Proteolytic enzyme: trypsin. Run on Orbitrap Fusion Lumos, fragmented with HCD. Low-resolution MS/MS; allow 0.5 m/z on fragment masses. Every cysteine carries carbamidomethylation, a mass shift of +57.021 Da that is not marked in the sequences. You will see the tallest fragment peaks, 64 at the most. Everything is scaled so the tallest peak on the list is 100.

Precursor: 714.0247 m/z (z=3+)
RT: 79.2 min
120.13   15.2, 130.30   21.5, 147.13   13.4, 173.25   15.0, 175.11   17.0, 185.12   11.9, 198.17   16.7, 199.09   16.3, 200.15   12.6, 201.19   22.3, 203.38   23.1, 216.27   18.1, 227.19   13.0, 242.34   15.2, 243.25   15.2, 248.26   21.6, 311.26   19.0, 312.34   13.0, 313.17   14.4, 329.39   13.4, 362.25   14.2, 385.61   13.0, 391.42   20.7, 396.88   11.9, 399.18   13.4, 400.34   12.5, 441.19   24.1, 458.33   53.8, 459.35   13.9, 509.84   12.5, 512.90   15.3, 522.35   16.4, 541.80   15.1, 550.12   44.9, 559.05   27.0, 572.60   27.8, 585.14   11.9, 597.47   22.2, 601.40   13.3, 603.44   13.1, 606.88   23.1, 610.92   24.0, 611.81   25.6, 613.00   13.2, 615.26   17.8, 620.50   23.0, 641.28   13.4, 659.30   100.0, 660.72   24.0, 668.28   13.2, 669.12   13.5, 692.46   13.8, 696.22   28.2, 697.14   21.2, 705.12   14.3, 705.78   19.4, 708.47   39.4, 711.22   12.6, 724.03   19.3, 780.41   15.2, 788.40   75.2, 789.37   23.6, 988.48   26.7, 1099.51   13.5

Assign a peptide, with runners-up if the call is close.
TTSFCNSLIQSLESNPLTK (99%)

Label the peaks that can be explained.
147.13 -> y1; 248.26 -> y2; 458.33 -> y4; 572.60 -> y5; 659.30 -> y6; 788.40 -> y7; 559.05 -> y10²⁺; 615.26 -> y11²⁺; 597.47 -> b5; 711.22 -> b6; 512.90 -> b9²⁺; 620.50 -> b11²⁺; 550.12 -> y10-H2O²⁺; 185.12 -> b2-H2O; 780.41 -> b7-H2O; 175.11 -> a2; 988.48 -> y9 or b18-H2O²⁺; 708.47 -> parent-H2O³⁺; 120.13 -> imm. F; 459.35 -> y4+i; 789.37 -> y7+i